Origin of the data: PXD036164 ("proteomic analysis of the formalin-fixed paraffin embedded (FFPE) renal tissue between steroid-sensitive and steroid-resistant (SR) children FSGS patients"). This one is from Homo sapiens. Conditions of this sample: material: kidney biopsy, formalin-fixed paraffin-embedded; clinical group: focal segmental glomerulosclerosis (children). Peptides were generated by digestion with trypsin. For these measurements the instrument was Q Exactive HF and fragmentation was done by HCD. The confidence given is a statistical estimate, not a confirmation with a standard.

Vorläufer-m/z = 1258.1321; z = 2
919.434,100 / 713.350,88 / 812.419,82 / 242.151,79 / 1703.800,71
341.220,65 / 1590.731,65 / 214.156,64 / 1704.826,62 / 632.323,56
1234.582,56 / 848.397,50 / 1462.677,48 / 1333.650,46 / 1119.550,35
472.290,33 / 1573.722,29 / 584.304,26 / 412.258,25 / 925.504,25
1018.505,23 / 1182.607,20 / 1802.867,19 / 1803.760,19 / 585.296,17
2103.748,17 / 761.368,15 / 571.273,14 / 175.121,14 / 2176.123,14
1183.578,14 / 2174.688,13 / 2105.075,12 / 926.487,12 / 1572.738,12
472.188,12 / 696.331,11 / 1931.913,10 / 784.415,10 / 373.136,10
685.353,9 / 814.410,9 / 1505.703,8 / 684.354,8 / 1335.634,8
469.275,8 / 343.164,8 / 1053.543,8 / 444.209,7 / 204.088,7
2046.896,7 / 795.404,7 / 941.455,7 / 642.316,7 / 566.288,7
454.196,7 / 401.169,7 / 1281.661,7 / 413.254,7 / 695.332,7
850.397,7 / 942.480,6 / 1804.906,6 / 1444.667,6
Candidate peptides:
  [+57.0215]-AIVAGDEVIQEVDTVASEC[+57.0215]PSLR (0.70)
Labelled peaks: 175.12 = y1 | 214.16 = a2 | 242.15 = b2 | 341.22 = b3 | 343.16 = int VAGD | 373.14 = int AGDE | 401.17 = int GDEV | 412.26 = b4 | 469.28 = b5 | 472.29 = y4 | 566.29 = b6-H2O | 584.30 = b6 | 632.32 = y5 | 685.35 = a7 | 695.33 = b7-H2O | 713.35 = b7 | 761.37 = y6 | 812.42 = b8 | 848.40 = y7 | 919.43 = y8 | 925.50 = b9 | 1018.51 = y9 | 1119.55 = y10 | 1182.61 = b11 | 1234.58 = y11 | 1281.66 = b12 | 1333.65 = y12 | 1444.67 = y13-H2O | 1462.68 = y13 | 1572.74 = y14-H2O | 1573.72 = y14-NH3 | 1590.73 = y14